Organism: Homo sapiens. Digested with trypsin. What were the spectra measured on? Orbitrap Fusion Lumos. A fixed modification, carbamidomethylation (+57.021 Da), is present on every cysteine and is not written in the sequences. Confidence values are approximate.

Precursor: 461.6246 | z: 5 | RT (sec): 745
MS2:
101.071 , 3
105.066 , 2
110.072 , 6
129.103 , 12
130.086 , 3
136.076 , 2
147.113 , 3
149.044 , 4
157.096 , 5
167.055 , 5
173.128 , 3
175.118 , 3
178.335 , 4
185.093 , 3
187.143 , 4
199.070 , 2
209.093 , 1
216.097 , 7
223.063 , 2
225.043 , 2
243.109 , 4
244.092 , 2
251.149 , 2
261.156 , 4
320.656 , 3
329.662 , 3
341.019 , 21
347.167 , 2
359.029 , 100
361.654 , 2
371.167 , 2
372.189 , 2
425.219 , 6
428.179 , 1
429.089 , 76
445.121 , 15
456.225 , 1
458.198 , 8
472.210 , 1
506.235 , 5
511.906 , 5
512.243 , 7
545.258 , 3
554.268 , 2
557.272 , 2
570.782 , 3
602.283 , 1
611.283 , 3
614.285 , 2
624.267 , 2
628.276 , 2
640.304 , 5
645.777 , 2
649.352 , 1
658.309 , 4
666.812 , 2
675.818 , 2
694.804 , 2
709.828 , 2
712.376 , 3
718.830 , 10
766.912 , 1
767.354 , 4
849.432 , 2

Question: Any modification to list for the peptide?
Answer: Nope.

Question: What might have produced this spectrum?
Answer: SQNQVTIPSQDQEHGHKENK [99%]

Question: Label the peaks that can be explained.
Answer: 147.113 = y1+, 261.156 = y2+, 712.376 = y6+, 849.432 = y7+, 425.219 = y7++, 611.283 = y10++, 718.830 = y12++, 767.354 = y13++, 511.906 = y13+++, 216.097 = b2+, 458.198 = b4+, 557.272 = b5+, 658.309 = b6+, 129.103 = y1-H2O+, 130.086 = y1-NH3+, 372.189 = y3-H2O+, 545.258 = y9-NH3++, 602.283 = y10-H2O++, 709.828 = y12-H2O++, 199.070 = b2-NH3+, 640.304 = b6-H2O+, 371.167 = int QNQ, 428.179 = int PSQD, 101.071 = Imm-Q, 110.072 = Imm-H, 512.243 = y13+++ M+1

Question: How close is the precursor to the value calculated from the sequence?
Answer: Computed m/z 461.6251, giving -1.1 ppm error.

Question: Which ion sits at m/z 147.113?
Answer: Peak at m/z 147.113, assigned y1+: the last residue (K), charge 1+.